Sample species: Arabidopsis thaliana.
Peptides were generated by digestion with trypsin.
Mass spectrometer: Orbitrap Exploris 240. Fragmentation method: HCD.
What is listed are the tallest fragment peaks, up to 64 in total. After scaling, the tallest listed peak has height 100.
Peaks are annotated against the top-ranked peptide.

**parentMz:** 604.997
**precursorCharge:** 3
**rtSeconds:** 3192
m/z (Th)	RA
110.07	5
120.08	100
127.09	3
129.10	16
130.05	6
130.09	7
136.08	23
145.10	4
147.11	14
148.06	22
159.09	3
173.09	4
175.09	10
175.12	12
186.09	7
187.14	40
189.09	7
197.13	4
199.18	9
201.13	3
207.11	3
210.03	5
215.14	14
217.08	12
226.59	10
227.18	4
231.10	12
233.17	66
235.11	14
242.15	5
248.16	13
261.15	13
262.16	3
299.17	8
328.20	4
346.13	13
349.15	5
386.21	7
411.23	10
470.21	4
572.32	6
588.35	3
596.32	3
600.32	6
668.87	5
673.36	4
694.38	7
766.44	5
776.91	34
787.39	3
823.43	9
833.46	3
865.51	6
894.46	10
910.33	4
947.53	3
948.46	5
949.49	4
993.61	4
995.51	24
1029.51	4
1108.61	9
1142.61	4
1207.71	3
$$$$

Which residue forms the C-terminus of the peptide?
K (lysine).

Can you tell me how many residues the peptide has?
Peptide length = 15 residues.

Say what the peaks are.
imm F = 120.08; y1-H2O = 129.10; y1-NH3 = 130.09; imm Y = 136.08; y1 = 147.11; internal SE-CO = 189.09; internal LL-CO = 199.18; internal IS = 201.13; internal SE = 217.08; internal LL = 227.18; a2 = 233.17; y2 = 248.16; internal SEE = 346.13; y3 = 411.23; y11(2+) = 668.87; y6 = 766.44; y13(2+) = 776.91; y14(2+) = 833.46; y7 = 865.51; b8 = 948.46; y8 = 993.61; y9 = 1108.61; y10 = 1207.71

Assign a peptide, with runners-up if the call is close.
FISEEVDKVELLYTK
Probability correct: 0.99

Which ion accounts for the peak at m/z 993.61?
Peak at m/z 993.61, assigned y8: the last 8 residues (KVELLYTK), charge 1+.

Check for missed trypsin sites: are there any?
The peptide has 1, after K8.

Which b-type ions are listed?
b8.